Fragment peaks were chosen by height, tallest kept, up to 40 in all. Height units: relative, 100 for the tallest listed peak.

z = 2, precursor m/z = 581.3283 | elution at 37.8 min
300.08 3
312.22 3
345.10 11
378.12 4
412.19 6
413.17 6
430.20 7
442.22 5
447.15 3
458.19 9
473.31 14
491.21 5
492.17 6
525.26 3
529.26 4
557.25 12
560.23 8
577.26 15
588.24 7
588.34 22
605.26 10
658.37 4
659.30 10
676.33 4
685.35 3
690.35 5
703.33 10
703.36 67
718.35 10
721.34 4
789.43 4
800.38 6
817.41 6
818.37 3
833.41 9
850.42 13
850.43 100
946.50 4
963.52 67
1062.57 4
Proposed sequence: VVIFN(deam)DNLVK
Confidence: firm, 99%
Mods: deamidation on N5; Molecular formula: C54H88N12O16; Intensity explained: 62%; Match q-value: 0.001; Protein match: Single-stranded DNA-binding protein (ssb, Q9A894); Taxon: Caulobacter vibrioides; Stretches of unproven order: N7-K10
Ion assignments: 473.31 is y4; 588.34 is y5; 703.36 is y6; 850.43 is y7; 963.52 is y8; 1062.57 is y9; 685.35 is y6-H2O; 833.41 is y7-NH3; 458.19 is int N(deam)DNL; 491.21 is int IFN(deam)D; 492.17 is int FN(deam)DN

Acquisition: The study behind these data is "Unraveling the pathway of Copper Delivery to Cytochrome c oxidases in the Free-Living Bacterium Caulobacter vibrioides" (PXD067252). The sample is from Caulobacter vibrioides NA1000. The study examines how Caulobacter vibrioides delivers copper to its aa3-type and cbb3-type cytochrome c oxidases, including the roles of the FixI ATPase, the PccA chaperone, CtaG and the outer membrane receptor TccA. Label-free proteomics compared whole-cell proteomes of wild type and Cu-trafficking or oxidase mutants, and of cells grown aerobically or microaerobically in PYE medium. Experimental condition: strain: NA1000; material: whole cells. Proteins were subjected to digestion with trypsin. The data come from timsTOF Pro.